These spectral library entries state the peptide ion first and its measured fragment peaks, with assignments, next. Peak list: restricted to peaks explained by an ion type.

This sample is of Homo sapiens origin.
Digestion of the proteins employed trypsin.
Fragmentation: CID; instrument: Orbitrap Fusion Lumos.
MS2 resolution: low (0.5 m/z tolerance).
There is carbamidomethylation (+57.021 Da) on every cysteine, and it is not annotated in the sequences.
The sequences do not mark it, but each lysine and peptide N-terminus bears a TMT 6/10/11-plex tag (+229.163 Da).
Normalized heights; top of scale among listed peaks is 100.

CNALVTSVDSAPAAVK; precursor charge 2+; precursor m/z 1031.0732
x=1189.65 y=100 <b9>
x=714.57 y=100 <y5>
x=1190.69 y=76 <b9 isotope>
x=872.66 y=74 <y7>
x=688.38 y=72 <b4>
x=787.38 y=72 <b5>
x=987.68 y=65 <y8>
x=1274.67 y=47 <y11>
x=788.57 y=43 <b5 isotope>
x=958.50 y=42 <b7-NH3>
x=1347.61 y=32 <b11>
x=689.47 y=30 <b4 isotope>
x=1373.99 y=29 <y12>
x=888.38 y=28 <b6>
x=376.22 y=26 <y1>
x=1486.72 y=24 <y13>
x=1056.52 y=23 <b8-H2O>
x=546.40 y=22 <y3>
x=785.60 y=22 <y6>
x=1487.90 y=20 <y13 isotope>
x=504.21 y=20 <b2>
Match probability: 0.99

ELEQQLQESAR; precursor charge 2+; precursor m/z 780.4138
x=771.74 y=100 <prec-H2O++>
x=1201.73 y=93 <y10>
x=1088.50 y=77 <y9>
x=601.27 y=69 <b3 or y10++>
x=970.59 y=68 <b6>
x=1227.62 y=64 <b8>
x=959.46 y=58 <y8>
x=703.36 y=54 <y6>
x=1098.60 y=39 <b7>
x=857.41 y=27 <b5>
x=858.23 y=19 <b5 isotope>
x=359.12 y=18 <b1>
x=1314.69 y=17 <b9>
x=813.42 y=14 <y7-H2O>
x=1209.71 y=13 <b8-H2O>
x=1367.71 y=13 <b10-H2O>
x=1080.48 y=13 <b7-H2O>
Match probability: 0.99